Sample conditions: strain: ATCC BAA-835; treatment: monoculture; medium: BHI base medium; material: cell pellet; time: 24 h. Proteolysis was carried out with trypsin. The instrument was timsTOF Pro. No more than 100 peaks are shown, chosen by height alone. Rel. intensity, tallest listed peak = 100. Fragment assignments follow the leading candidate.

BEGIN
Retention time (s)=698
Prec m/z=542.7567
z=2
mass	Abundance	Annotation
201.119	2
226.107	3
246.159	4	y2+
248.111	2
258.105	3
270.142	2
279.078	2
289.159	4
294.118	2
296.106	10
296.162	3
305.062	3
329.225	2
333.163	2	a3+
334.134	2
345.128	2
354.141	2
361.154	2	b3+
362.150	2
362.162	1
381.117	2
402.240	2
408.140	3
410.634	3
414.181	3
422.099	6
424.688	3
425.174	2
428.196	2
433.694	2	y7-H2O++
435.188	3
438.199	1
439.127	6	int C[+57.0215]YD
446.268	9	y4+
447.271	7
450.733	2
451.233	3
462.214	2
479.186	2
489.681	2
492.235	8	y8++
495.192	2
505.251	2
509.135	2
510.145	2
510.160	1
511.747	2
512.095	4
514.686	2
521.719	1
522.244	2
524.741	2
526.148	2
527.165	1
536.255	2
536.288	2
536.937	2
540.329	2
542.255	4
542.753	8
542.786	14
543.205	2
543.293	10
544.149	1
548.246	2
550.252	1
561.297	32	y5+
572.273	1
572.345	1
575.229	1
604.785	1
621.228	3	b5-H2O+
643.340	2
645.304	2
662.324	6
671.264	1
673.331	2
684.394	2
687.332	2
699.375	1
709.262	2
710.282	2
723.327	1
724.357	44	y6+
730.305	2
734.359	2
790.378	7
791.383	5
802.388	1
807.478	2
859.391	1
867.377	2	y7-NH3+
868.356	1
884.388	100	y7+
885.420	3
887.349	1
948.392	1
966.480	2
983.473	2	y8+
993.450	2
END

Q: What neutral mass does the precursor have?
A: 1083.499 Da, i.e. (m/z − 1.00728) × 2.

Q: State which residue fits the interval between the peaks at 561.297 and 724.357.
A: The residue mass of tyrosine (Y) is 163.063, which matches the gap of 163.060.

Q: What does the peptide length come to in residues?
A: Residue count: 9.

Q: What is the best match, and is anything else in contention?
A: TVC[+57.0215]YDSIAR (0.99)

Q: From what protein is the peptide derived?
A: phosphoglycolate phosphatase (Amuc_1462, B2UL11), residues 263 to 271.

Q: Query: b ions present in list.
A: b3.

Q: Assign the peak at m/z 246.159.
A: The signal at m/z 246.159 corresponds to y2+, namely the last 2 residues (AR), charge 1+.